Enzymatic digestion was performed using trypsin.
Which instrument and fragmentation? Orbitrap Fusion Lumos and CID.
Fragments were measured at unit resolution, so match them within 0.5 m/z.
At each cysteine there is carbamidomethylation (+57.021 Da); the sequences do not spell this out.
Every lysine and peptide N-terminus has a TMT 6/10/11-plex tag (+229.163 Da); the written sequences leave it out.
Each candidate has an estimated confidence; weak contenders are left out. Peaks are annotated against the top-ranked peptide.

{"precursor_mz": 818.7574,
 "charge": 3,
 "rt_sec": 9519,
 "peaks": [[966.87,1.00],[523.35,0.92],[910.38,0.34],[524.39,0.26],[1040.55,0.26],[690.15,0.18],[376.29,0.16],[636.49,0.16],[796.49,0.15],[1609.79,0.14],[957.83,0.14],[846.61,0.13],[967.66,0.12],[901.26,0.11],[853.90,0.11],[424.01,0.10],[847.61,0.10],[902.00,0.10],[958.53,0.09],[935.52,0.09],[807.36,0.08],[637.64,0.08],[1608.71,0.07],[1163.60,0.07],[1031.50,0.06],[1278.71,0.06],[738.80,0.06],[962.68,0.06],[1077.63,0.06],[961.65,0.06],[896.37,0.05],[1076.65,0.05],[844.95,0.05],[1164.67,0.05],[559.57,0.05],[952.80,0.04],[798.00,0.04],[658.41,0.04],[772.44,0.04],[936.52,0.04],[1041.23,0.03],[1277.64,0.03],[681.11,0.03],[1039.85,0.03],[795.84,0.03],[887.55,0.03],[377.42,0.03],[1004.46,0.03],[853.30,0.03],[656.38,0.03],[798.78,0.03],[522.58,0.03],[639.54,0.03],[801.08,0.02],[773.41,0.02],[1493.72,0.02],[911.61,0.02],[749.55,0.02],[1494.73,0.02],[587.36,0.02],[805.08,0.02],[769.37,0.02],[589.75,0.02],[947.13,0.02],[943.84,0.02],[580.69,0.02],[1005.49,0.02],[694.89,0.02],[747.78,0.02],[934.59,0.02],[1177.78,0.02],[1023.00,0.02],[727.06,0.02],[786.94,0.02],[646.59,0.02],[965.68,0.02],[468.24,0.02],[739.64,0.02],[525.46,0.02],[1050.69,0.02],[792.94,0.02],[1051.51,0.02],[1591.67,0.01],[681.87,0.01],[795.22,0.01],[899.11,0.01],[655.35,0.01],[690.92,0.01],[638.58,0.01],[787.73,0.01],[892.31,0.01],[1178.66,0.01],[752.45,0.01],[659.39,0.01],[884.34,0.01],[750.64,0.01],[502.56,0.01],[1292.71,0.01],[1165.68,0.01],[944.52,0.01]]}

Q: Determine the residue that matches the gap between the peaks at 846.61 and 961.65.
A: A gap of 115.04 fits aspartate (D), residue mass 115.03.

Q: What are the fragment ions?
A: y1 at 376.29; y1 13C at 377.42; y5^2 at 424.01; y2 at 523.35; y2 13C at 524.39; b3 at 587.36; y3 at 636.49; y3 13C at 637.64; b9^2 at 639.54; b4 at 658.41; b4 13C at 659.39; b10^2 at 690.15; y4 at 749.55; y4 13C at 750.64; b5 at 772.44; b12-18^2 at 795.84; b12^2 at 805.08; y5 at 846.61; b14^2 at 910.38; b6 at 935.52; b6 13C at 936.52; y6 at 961.65; b15^2 at 966.87; y7 at 1076.65; b8 at 1163.60; b8 13C at 1164.67; b9 at 1277.64; b11 at 1493.72; b11 13C at 1494.73; b12 at 1608.71

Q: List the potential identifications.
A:
1. NDQANYS[Formyl]LNTDDPLIFK, 0.85